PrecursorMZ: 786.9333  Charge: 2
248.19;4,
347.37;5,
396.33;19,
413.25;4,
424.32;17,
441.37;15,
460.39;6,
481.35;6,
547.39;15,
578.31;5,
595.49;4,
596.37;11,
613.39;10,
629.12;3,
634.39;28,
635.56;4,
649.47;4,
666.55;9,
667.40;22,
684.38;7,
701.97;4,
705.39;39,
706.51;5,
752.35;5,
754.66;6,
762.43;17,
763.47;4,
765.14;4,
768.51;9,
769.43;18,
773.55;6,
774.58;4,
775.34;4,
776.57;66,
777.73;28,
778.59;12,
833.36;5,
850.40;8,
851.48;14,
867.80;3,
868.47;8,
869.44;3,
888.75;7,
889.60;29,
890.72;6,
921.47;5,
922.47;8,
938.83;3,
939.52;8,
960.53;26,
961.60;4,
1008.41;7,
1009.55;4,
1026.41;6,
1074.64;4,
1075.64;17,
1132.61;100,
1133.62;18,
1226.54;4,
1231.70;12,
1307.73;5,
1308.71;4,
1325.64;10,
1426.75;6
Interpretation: LGGNVGDALAASSLVTK
Match confidence: 99%
Modifications: none | Mass error: +0.1 ppm | Backbone bonds with an ion: 14 of 16 | Observed mass: 1571.852 Da | Stretches of unproven order: L1-G2, G3-N4
Annotation:
1132.61 y12+
776.57 y8+
705.39 y7+
889.60 y9+
634.39 y6+
777.73 y8+ isotope
960.53 y10+
667.40 b8-NH3+
769.43 a9+
1133.62 y12+ isotope
1075.64 y11+
424.32 b5-NH3+
547.39 y5+
441.37 b5+
851.48 b10-NH3+
1231.70 y13+
596.37 b7-NH3+
1325.64 b15+
613.39 b7+
922.47 b11-NH3+
939.52 b11+
868.47 b10+
850.40 b10-H2O+
684.38 b8+
481.35 b6-NH3+
1426.75 b16+
1026.41 b12+
890.72 y9+ isotope
460.39 y4+
921.47 b11-H2O+
1307.73 b15-H2O+
706.51 y7+ isotope
347.37 y3+
635.56 y6+ isotope
961.60 y10+ isotope
413.25 a5+
1226.54 b14+
701.97 y15++
248.19 y2+
869.44 b10+ isotope

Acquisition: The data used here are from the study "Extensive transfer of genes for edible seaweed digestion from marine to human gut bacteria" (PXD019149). The sample was prepared from Bacteroides thetaiotaomicron. Conditions of this sample: strain: 3731. The sample was digested using trypsin. Run on LTQ Orbitrap Classic, fragmented with CID. The fragment scans are low resolution (about ±0.5 m/z).